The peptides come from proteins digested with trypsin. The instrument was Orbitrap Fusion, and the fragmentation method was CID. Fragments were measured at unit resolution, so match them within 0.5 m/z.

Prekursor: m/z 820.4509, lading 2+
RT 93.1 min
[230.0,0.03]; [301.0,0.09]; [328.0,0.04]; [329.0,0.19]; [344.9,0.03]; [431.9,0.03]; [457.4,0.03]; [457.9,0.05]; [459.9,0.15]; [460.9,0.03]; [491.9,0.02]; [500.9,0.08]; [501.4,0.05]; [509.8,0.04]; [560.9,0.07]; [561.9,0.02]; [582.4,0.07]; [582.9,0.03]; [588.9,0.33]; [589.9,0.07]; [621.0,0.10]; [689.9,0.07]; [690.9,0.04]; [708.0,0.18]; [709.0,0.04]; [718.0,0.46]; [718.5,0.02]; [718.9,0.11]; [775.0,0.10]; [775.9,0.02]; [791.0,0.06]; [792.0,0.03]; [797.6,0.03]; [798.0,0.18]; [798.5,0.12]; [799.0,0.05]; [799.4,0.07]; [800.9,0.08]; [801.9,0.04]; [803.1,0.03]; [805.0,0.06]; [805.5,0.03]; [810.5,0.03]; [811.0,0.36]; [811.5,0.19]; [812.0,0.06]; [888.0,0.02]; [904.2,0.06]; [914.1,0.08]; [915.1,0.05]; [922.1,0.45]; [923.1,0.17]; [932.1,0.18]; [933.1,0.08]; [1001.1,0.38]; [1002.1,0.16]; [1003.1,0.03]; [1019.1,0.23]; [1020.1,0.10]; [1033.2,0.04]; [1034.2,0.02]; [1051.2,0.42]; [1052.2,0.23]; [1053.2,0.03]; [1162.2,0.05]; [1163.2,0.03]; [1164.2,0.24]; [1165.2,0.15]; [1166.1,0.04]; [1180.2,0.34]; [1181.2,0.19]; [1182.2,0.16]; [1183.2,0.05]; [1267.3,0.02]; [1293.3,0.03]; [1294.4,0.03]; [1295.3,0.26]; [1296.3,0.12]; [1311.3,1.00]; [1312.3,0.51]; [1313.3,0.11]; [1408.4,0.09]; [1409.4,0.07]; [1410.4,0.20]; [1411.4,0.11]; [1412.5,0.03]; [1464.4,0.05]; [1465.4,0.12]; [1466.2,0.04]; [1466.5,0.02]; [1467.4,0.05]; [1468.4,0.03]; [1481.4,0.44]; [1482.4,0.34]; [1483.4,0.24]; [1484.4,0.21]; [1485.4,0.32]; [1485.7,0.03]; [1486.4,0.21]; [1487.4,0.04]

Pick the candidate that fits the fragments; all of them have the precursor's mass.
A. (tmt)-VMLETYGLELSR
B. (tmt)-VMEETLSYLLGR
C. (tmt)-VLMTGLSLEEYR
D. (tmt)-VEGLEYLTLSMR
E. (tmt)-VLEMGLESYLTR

It's B: (tmt)-VMEETLSYLLGR. Match counts for b and y ions: 6 for A, 18 for B, 4 for C, 6 for D and 4 for E.

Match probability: 0.99
Ion assignments:
y3: 344.9
y4: 457.9
y5: 621.0
y6: 708.0
y8: 922.1
y9: 1051.2
y10: 1180.2
y11: 1311.3
b1: 329.0
b2: 459.9
b3: 588.9
b4: 718.0
b6: 932.1
b7: 1019.1
b9: 1295.3
b10: 1408.4
b11: 1465.4
y9-H2O: 1033.2
y10-H2O: 1162.2
y11-H2O: 1293.3
y11-NH3: 1294.4
b5-H2O: 800.9
b6-H2O: 914.1
b7-H2O: 1001.1
b8-H2O: 1164.2
a1: 301.0
a2: 431.9
a3: 560.9
a5: 791.0
precursor-H2O++: 811.0
b2 13C: 460.9
b3 13C: 589.9
y6 13C: 709.0
b5-H2O 13C: 801.9
b6-H2O 13C: 915.1
y8 13C: 923.1
b6 13C: 933.1
b7-H2O 13C: 1002.1
b7 13C: 1020.1
y9 13C: 1052.2
b8-H2O 13C: 1165.2
y10 13C: 1181.2
b9 13C: 1296.3
y11 13C: 1312.3
b10 13C: 1409.4
b11 13C: 1466.2